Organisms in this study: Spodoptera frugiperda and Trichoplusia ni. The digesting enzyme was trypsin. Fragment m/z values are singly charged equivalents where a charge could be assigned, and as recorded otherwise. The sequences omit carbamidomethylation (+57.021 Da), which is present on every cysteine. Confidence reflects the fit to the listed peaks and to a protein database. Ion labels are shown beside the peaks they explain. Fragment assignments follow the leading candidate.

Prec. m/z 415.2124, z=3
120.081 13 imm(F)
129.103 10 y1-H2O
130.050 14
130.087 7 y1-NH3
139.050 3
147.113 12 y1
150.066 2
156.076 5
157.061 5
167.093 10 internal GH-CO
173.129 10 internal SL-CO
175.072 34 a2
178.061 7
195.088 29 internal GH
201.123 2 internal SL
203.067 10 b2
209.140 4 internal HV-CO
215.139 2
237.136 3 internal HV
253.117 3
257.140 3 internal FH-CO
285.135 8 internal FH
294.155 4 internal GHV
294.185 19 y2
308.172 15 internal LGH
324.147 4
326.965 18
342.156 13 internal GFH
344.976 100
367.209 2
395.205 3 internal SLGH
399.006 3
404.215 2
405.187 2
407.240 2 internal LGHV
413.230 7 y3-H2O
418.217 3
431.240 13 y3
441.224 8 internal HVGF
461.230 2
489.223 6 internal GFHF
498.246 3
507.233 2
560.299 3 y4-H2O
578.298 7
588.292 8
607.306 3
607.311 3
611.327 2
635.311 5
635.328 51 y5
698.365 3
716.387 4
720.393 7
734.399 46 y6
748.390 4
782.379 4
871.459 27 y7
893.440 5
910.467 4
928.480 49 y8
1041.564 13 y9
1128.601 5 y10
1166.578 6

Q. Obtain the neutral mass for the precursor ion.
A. Take the m/z, subtract 1.00728, multiply what remains by 3, and you get 1242.615 Da.

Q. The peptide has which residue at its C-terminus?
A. Lysine, written K.

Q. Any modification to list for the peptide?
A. No, there is none to report.

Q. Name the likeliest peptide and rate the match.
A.
  DSLGHVGFHFK [99%]

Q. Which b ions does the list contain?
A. b2.